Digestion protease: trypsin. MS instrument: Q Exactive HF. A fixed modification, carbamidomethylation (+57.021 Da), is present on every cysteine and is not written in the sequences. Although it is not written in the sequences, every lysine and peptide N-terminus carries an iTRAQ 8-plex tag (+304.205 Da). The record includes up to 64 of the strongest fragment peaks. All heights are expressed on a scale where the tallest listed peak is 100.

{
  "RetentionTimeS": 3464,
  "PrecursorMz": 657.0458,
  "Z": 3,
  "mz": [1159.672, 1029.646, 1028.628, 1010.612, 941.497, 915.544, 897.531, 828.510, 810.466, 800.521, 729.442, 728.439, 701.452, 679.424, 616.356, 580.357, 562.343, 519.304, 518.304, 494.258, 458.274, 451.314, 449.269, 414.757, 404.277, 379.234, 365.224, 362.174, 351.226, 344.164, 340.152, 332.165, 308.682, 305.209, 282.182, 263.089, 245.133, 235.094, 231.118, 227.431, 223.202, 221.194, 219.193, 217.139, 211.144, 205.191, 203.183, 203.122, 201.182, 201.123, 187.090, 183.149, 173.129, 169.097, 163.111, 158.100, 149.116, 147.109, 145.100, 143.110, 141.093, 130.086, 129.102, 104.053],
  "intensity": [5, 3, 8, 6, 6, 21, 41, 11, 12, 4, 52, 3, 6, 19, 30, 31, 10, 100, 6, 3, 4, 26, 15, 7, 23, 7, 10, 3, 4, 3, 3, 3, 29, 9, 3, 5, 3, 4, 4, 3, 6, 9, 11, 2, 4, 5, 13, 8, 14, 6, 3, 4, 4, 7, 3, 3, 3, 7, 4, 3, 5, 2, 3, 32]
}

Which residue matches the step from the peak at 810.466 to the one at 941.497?
Taking the difference yields 131.031, in agreement with methionine (M), residue mass 131.040.

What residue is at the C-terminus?
Lysine, K.

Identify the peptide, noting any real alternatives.
VDPLVSLMMVEK (0.99)

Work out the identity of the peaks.
  519.304 b2
  729.442 b4
  897.531 b6-H2O
  104.053 imm M
  580.357 y2
  616.356 b3
  451.314 y1
  404.277 b1
  915.544 b6
  679.424 y3
  810.466 y4
  828.510 b5
  562.343 y2-H2O
  305.209 whole tag
  1028.628 b7
  941.497 y5
  201.123 internal SL
  1010.612 b7-H2O
  263.089 internal MM
  1159.672 b8
  173.129 internal SL-CO
  211.144 internal PL
  183.149 internal PL-CO